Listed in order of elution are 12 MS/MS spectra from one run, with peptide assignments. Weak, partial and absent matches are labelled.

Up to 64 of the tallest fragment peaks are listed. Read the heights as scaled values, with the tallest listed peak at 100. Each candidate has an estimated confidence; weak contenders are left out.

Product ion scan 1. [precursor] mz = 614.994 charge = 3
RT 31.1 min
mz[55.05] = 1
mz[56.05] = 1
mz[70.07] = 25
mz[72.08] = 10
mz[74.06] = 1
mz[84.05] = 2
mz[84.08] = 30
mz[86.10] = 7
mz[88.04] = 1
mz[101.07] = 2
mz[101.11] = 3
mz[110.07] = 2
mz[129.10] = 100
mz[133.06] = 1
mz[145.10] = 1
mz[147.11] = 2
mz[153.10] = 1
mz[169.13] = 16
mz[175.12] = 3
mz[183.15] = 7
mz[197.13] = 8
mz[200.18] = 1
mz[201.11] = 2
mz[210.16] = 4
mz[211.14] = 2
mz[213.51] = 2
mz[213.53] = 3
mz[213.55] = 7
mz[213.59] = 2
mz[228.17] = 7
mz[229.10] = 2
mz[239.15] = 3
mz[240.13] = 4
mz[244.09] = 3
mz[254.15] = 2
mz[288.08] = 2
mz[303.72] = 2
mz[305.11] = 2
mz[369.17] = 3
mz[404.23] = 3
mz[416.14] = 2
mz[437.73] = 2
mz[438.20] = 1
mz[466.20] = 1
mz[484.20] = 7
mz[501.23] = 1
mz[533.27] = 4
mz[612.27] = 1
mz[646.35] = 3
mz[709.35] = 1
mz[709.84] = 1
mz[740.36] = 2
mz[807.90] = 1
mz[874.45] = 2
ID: KVPVGDDQKPMIEQTR selected as M+2 (fairly confident)
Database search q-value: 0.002 | Precursor neutral mass: 1841.960 Da (M+2 peak) | Residues whose order the peaks leave open: K1-V2, P3-V4, G5-K9, P10-M11, Q14-T15
Explained peaks: immonium P at 70.07, immonium V at 72.08, immonium T at 74.06, immonium E-H2O at 84.05, immonium K-NH3 at 84.08, immonium L/I at 86.10, immonium D at 88.04, immonium Q at 101.07, a1 at 101.11, y1 at 175.12, a2 at 200.18, b2-H2O at 210.16, b2-NH3 at 211.14, b2 at 228.17, int PVG at 254.15, int GDD at 288.08, int PVGD at 369.17, y3 at 404.23, int GDDQ at 416.14, y7(2+) at 437.73, int PVGDD at 484.20, y4 at 533.27, int PVGDDQ at 612.27, y5 at 646.35, y12(2+) at 709.35, y7 at 874.45

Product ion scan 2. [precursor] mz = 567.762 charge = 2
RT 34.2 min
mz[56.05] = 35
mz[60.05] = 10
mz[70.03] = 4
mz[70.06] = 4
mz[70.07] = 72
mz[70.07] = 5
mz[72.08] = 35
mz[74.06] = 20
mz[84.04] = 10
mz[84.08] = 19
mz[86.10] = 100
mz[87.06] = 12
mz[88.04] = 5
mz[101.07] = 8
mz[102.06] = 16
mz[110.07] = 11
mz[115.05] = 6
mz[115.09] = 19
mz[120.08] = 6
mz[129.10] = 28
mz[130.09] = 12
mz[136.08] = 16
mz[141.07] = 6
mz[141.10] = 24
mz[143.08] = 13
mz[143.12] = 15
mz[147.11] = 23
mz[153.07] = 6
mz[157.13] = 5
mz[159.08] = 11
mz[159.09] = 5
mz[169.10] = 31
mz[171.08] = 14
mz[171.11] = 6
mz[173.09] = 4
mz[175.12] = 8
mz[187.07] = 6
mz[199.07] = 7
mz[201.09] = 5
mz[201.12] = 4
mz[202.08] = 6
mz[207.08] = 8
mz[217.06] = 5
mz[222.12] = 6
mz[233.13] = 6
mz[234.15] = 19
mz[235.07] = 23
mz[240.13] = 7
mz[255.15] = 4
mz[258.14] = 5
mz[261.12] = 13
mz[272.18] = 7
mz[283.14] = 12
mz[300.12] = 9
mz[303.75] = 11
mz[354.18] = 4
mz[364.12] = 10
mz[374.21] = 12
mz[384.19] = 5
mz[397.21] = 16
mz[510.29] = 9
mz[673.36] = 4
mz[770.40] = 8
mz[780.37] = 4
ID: M[+15.9949]SEPYLYSK selected as M+1 (confident)
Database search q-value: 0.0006 | Precursor neutral mass: 1133.509 Da (M+1 peak) | Residues whose order the peaks leave open: M1-S2
Explained peaks: immonium S at 60.05, immonium P at 70.07, immonium E-H2O at 84.04, immonium K-NH3 at 84.08, immonium L/I at 86.10, immonium E at 102.06, y1-H2O at 129.10, y1-NH3 at 130.09, immonium Y at 136.08, y1 at 147.11, b2-CH4SO at 171.08, a2 at 207.08, b2-H2O at 217.06, y2 at 234.15, b2 at 235.07, b3-CH4SO at 300.12, b3 at 364.12, int PYL at 374.21, y3 at 397.21, y4 at 510.29, y5 at 673.36, y6 at 770.40

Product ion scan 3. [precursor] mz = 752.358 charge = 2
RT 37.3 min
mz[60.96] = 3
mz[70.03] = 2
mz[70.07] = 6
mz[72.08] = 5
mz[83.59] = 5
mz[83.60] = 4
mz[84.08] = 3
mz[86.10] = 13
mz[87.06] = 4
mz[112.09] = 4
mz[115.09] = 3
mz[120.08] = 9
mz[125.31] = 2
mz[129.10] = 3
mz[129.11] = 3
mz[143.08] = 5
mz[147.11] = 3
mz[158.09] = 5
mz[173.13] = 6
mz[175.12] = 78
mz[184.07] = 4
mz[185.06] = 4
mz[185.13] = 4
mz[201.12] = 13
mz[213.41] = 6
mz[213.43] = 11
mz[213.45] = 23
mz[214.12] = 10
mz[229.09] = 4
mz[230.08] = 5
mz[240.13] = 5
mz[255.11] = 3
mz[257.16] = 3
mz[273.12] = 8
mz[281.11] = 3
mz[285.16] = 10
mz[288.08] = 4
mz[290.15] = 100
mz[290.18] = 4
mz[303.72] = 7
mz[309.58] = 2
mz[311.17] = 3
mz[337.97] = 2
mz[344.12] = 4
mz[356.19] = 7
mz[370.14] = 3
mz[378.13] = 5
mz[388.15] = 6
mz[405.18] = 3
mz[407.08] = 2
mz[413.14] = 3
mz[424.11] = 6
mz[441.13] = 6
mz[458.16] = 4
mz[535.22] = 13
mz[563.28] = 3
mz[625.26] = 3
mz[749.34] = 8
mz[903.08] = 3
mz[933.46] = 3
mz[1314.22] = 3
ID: NN[+0.9840]NNLAIGESTAER (leaning) or N[+0.9840]NNNLAIGESTAER (doubtful) or NNN[+0.9840]NLAIGESTAER (doubtful)
Localization is not certain.
Precursor neutral mass: 1502.701 Da
Explained peaks for the first candidate: immonium L/I at 86.10, a1 at 87.06, immonium R-NH3 at 112.09, immonium R at 129.11, y1-NH3 at 158.09, y1 at 175.12, b2 at 230.08, b3 at 344.12, b4-NH3 at 441.13, b4 at 458.16, y5 at 563.28, b6-NH3 at 625.26, y7 at 749.34, y9 at 933.46

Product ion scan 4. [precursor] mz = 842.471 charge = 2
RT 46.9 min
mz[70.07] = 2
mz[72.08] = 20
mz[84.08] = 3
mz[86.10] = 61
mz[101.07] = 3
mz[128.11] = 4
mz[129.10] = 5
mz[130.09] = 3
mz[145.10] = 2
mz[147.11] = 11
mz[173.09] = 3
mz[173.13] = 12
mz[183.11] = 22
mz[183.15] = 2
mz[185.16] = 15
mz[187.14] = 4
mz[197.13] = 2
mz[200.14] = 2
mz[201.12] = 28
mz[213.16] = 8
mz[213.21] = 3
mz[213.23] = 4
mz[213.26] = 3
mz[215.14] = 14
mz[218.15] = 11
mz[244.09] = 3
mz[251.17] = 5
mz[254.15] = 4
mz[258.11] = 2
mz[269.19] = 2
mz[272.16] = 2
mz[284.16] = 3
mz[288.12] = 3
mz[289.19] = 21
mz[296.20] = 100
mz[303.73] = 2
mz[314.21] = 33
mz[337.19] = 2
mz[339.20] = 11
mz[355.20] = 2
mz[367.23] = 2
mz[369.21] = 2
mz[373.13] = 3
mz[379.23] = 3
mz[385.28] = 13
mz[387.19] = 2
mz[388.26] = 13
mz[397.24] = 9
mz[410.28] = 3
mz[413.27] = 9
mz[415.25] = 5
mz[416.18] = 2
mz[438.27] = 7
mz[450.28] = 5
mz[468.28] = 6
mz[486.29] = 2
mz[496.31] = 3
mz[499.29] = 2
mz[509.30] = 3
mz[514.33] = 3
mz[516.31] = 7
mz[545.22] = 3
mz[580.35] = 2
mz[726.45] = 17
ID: VTLVTADQEPIQVAAK selected as M+1 (confident)
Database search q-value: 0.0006 | Precursor neutral mass: 1682.927 Da (M+1 peak) | Residues whose order the peaks leave open: V1-T2, A6-E9, P10-I11
Explained peaks: immonium P at 70.07, immonium V at 72.08, immonium K-NH3 at 84.08, immonium L/I at 86.10, immonium Q at 101.07, y1-H2O at 129.10, y1-NH3 at 130.09, int TA-CO at 145.10, y1 at 147.11, int TA at 173.09, a2 at 173.13, b2-H2O at 183.11, int LV-CO at 185.16, int TL-CO at 187.14, int TL-H2O at 197.13, y2-H2O at 200.14, b2 at 201.12, int LV at 213.16, int TL at 215.14, y2 at 218.15, int DQ at 244.09, int QE at 258.11, y3-NH3 at 272.16, int TAD at 288.12, y3 at 289.19, b3-H2O at 296.20, b3 at 314.21, int PIQ at 339.20, int DQE at 373.13, a4 at 385.28, int VTAD at 387.19, y4 at 388.26, b4 at 413.27, int TLVT at 415.25, int TADQ at 416.18, int PIQV at 438.27, b5-H2O at 496.31, y5-NH3 at 499.29, b5 at 514.33, y5 at 516.31, int PIQVAA at 580.35, y7 at 726.45

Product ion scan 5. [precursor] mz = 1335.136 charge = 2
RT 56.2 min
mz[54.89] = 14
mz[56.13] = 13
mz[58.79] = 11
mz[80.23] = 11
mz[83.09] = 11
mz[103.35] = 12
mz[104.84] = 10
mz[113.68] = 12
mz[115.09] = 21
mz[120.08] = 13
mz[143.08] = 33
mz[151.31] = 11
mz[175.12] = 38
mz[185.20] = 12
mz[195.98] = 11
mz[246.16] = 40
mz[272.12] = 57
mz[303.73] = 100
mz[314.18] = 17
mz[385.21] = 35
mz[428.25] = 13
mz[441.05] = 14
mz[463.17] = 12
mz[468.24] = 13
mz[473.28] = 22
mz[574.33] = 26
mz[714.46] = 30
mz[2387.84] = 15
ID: AAELATFNEASSGAANDFQQATNLAR selected as M+1 (fairly confident)
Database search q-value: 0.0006 | Precursor neutral mass: 2668.257 Da (M+1 peak) | Residues whose order the peaks leave open: A5-A21, N23-L24
Explained peaks: a2 at 115.09, immonium F at 120.08, b2 at 143.08, y1 at 175.12, y2 at 246.16, b3 at 272.12, b4 at 385.21, y4 at 473.28, y5 at 574.33

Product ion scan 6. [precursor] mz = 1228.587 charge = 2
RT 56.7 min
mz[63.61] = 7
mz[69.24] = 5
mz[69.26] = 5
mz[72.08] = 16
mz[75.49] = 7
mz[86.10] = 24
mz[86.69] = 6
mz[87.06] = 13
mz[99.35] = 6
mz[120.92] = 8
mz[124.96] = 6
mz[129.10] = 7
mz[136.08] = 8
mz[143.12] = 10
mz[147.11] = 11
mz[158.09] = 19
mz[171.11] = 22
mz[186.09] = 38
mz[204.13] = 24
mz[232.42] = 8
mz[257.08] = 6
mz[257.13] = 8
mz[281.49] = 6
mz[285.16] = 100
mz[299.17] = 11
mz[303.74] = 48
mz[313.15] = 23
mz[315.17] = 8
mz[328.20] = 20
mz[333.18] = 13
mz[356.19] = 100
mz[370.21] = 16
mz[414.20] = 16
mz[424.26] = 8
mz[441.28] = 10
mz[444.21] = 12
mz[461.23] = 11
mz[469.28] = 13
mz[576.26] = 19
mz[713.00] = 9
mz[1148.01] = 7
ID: AVNAIDYENTGTIEFLQDQEGK selected as M+1 (fairly confident)
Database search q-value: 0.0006 | Precursor neutral mass: 2455.159 Da (M+1 peak) | Residues whose order the peaks leave open: A1-V2, D6-Q17, D18-Q19
Explained peaks: immonium V at 72.08, immonium L/I at 86.10, immonium N at 87.06, y1-H2O at 129.10, immonium Y at 136.08, a2 at 143.12, y1 at 147.11, int NA-CO at 158.09, b2 at 171.11, int NA at 186.09, y2 at 204.13, b3 at 285.16, int NAI at 299.17, y3-H2O at 315.17, a4 at 328.20, y3 at 333.18, b4 at 356.19, int NAID at 414.20, a5 at 441.28, y4-NH3 at 444.21, b5 at 469.28, y5 at 576.26

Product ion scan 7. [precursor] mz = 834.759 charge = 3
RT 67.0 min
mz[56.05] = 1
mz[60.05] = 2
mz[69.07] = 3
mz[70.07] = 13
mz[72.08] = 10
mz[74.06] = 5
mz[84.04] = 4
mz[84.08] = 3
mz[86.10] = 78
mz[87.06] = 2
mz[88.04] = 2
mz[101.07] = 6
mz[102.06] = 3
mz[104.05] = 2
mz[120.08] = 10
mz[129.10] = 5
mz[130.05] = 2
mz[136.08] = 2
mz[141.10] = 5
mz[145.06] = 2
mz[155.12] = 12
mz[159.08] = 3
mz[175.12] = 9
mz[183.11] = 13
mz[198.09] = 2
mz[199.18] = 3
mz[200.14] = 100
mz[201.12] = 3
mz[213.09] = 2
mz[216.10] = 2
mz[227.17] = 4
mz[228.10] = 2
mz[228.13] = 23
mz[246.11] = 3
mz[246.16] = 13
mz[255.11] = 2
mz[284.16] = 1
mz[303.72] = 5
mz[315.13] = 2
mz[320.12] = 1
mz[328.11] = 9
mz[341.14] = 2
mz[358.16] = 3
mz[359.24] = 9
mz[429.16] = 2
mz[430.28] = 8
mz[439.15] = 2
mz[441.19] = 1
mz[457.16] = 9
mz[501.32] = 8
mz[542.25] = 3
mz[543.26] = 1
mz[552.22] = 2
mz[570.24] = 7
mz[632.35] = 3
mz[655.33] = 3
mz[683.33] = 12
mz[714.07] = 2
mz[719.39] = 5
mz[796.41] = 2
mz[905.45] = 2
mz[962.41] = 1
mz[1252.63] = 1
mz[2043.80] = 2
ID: NIPDDELLILSTGSQGESMAALAR selected as M+1 (fairly confident)
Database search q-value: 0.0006 | Precursor neutral mass: 2501.255 Da (M+1 peak) | Residues whose order the peaks leave open: N1-I2, P3-L8, S11-Q15, G16-E17
Explained peaks: immonium S at 60.05, immonium P at 70.07, immonium T at 74.06, immonium E-H2O at 84.04, immonium L/I at 86.10, a1 at 87.06, immonium D at 88.04, immonium Q at 101.07, immonium E at 102.06, immonium M at 104.05, int GS at 145.06, int TG at 159.08, y1 at 175.12, int LS-H2O at 183.11, int SQ-H2O at 198.09, int LL-CO at 199.18, a2 at 200.14, int LS at 201.12, int PD at 213.09, int SQ at 216.10, int LL at 227.17, int STG-H2O at 228.10, b2 at 228.13, int STG at 246.11, y2 at 246.16, int QGE at 315.13, int PDD at 328.11, int DEL at 358.16, y3 at 359.24, y4 at 430.28, int PDDE at 457.16, y5 at 501.32, int PDDEL at 570.24, y6 at 632.35, y14(2+) at 683.33, y7 at 719.39, y16(2+) at 796.41, y9 at 905.45

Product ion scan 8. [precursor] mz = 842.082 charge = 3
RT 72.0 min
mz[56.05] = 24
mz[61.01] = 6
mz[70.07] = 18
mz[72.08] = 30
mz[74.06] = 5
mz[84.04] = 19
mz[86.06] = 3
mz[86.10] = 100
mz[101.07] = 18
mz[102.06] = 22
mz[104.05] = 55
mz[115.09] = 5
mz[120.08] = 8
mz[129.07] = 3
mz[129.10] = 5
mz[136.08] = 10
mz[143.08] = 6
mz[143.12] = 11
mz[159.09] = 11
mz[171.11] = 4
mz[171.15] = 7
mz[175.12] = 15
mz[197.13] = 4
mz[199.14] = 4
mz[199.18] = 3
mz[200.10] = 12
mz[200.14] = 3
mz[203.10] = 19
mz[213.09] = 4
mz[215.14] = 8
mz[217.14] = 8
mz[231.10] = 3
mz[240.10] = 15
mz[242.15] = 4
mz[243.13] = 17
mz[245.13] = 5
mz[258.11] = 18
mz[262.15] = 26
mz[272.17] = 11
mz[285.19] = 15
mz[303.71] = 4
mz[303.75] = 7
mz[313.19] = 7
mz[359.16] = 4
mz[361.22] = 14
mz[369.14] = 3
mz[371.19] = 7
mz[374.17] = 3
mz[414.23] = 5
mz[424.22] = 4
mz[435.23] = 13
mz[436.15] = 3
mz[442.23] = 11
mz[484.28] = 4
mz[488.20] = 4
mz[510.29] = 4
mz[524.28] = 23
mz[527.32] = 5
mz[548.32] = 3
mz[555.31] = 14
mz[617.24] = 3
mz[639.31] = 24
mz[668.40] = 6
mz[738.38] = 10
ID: AAGIELIETEQEMLEQVDYVSR selected as M+1 (confident)
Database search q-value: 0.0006 | Precursor neutral mass: 2523.224 Da (M+1 peak) | Residues whose order the peaks leave open: E8-Q16
Explained peaks: immonium V at 72.08, immonium T at 74.06, immonium E-H2O at 84.04, immonium L/I at 86.10, immonium Q at 101.07, immonium E at 102.06, immonium M at 104.05, a2 at 115.09, int AG at 129.07, immonium Y at 136.08, b2 at 143.08, int GI-CO at 143.12, int GI at 171.11, y1 at 175.12, b3 at 200.10, int ET-CO at 203.10, int ET-H2O at 213.09, int IE-CO at 215.14, int ET at 231.10, int EQ-H2O at 240.10, int AGI at 242.15, int IE at 243.13, int EQ at 258.11, y2 at 262.15, a4 at 285.19, b4 at 313.19, int TEQ at 359.16, y3 at 361.22, int LEQ at 371.19, int EML at 374.17, a5 at 414.23, b5-H2O at 424.22, b5 at 442.23, int ETEQ at 488.20, y4 at 524.28, a6 at 527.32, b6 at 555.31, y5 at 639.31, b7 at 668.40, y6 at 738.38

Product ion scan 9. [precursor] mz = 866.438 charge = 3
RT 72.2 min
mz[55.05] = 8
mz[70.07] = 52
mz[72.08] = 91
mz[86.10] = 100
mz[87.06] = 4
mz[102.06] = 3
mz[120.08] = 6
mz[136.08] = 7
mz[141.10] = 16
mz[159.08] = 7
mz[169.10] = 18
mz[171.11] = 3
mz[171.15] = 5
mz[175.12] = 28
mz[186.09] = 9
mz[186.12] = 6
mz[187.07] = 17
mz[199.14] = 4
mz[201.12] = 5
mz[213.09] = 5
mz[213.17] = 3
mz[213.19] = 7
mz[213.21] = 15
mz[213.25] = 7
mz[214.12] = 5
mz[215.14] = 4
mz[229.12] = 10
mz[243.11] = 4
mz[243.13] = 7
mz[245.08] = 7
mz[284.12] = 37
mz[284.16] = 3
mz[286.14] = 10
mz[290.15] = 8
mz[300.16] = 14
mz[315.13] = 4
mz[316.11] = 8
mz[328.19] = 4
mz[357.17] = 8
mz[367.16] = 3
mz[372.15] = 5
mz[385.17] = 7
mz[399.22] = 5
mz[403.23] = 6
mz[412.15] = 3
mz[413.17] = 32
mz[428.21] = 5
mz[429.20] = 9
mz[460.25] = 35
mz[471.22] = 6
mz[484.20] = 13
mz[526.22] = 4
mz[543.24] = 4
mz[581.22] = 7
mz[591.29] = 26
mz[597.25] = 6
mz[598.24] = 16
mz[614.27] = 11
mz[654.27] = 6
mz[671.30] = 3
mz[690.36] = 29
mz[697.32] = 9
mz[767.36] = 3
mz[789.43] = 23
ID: DALENAGIDLVPADEANVVVMGLDR selected as M+1 (confident)
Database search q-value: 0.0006 | Precursor neutral mass: 2596.292 Da (M+1 peak) | Residues whose order the peaks leave open: D1-A2, I8-V18
Explained peaks: immonium P at 70.07, immonium V at 72.08, immonium L/I at 86.10, immonium N at 87.06, immonium E at 102.06, int PA-CO at 141.10, a2 at 159.08, int PA at 169.10, int GI at 171.11, int VV-CO at 171.15, y1 at 175.12, int NA at 186.09, int NV-CO at 186.12, b2 at 187.07, int VV at 199.14, int ID-CO at 201.12, int NV at 214.12, int LE-CO at 215.14, int ID at 229.12, int NAG at 243.11, int LE at 243.13, int DE at 245.08, int PAD at 284.12, int GID at 286.14, y2 at 290.15, b3 at 300.16, int ENA at 315.13, int ADE at 316.11, int LEN at 357.17, int ENAG at 372.15, int GIDL at 399.22, y3 at 403.23, int PADE at 413.17, int ALEN at 428.21, b4 at 429.20, y4 at 460.25, int PADEA at 484.20, b5-NH3 at 526.22, b5 at 543.24, y5 at 591.29, b6-NH3 at 597.25, int PADEAN at 598.24, b6 at 614.27, b7-NH3 at 654.27, b7 at 671.30, y6 at 690.36, b8-NH3 at 767.36, y7 at 789.43

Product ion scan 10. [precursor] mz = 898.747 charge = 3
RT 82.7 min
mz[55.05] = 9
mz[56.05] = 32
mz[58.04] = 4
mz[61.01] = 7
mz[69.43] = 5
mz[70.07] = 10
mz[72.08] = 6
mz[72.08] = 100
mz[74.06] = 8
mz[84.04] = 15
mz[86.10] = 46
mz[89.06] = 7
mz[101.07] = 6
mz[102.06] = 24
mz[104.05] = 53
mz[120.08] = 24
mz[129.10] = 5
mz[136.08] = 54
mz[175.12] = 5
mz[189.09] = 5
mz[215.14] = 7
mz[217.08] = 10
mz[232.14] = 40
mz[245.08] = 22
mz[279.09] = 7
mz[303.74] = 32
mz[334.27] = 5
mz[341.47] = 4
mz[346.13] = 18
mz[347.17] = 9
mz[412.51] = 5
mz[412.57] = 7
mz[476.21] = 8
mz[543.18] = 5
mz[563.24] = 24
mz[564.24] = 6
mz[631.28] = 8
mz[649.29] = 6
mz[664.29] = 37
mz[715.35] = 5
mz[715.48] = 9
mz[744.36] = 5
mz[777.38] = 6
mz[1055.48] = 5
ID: EPFFQLGEVTDEM[+15.9949]VDYLTSEDGR selected as M+1 (fairly confident)
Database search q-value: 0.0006 | Precursor neutral mass: 2693.219 Da (M+1 peak) | Residues whose order the peaks leave open: E1-Q5, L6-V14, D15-Y16
Explained peaks: immonium P at 70.07, immonium V at 72.08, immonium T at 74.06, immonium E-H2O at 84.04, immonium L/I at 86.10, immonium Q at 101.07, a1 at 102.06, immonium M at 104.05, immonium F at 120.08, immonium Y at 136.08, y1 at 175.12, int TS at 189.09, int LT at 215.14, int TD at 217.08, y2 at 232.14, int DE at 245.08, int DY at 279.09, y3 at 347.17, y4 at 476.21, y5 at 563.24, b5-H2O at 631.28, b5 at 649.29, y6 at 664.29, b6-H2O at 744.36, y7 at 777.38, y9 at 1055.48

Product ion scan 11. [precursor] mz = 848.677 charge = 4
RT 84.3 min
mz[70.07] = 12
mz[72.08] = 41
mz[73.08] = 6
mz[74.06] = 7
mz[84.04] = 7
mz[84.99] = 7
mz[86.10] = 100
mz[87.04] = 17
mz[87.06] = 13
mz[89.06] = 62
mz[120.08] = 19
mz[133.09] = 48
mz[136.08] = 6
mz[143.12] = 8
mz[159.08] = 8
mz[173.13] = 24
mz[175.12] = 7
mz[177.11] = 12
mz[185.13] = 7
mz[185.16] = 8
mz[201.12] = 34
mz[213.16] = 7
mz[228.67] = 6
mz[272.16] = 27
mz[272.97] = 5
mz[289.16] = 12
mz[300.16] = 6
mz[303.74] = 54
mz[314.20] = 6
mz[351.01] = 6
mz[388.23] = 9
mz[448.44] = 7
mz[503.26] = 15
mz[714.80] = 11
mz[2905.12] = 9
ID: SLAVNGGVAEFSNNLLTVIADSAETADNIDVNR selected as M+2 (tentative) or SLAVN[+0.9840]GGVAEFSNNLLTVIADSAETADNIDVNR selected as M+1 (doubtful)
Either deamidation, or the instrument picked a heavier isotope.
Precursor neutral mass: 3390.679 Da (M+2 peak)
Explained peaks for the first candidate: immonium V at 72.08, immonium T at 74.06, immonium E-H2O at 84.04, immonium L/I at 86.10, immonium N at 87.06, immonium F at 120.08, int SA at 159.08, a2 at 173.13, y1 at 175.12, int LA at 185.13, int VI-CO at 185.16, b2 at 201.12, int VI at 213.16, b3 at 272.16, y2 at 289.16, int VAE at 300.16, y3 at 388.23, y4 at 503.26

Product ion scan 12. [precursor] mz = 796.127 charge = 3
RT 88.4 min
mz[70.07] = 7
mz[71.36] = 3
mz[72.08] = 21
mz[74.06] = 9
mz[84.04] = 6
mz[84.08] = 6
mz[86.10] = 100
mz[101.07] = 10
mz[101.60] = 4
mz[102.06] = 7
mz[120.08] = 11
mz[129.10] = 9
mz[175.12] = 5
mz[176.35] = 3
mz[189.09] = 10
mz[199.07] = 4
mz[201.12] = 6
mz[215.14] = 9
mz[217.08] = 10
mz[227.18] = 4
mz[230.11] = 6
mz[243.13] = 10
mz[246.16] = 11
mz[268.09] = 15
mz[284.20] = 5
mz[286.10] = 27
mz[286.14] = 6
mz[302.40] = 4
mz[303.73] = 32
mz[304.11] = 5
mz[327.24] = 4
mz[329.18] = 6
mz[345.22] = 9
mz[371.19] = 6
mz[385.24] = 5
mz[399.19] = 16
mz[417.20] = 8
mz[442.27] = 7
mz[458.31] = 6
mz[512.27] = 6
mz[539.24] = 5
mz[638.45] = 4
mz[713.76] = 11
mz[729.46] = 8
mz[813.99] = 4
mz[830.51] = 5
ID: DTSILSAIGILELTQTGTLIVAR selected as M+1 (fairly confident)
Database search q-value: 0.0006 | Precursor neutral mass: 2385.359 Da (M+1 peak) | Residues whose order the peaks leave open: D1-T2, L5-Q15, G17-L19
Explained peaks: immonium V at 72.08, immonium T at 74.06, immonium E-H2O at 84.04, immonium L/I at 86.10, immonium Q at 101.07, immonium E at 102.06, y1 at 175.12, a2 at 189.09, b2-H2O at 199.07, int SI at 201.12, int LT at 215.14, b2 at 217.08, int IL at 227.18, int TQ at 230.11, int LE at 243.13, y2 at 246.16, int IGI at 284.20, b3-H2O at 286.10, b3 at 304.11, int SAIG at 329.18, y3 at 345.22, b4-H2O at 399.19, b4 at 417.20, y4 at 458.31, b5-H2O at 512.27, y7 at 729.46, y8 at 830.51

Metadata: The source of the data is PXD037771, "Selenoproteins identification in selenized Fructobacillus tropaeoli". Taxonomy: Fructobacillus tropaeoli. The sample: strain: CRL 2034; material: cell-free extract; medium: MRSf; time: 24 h growth; extract: size-exclusion chromatography selenium peak fraction, trypsin digest. Digestion protease: trypsin. Instrument = Q Exactive HF; fragmentation = HCD.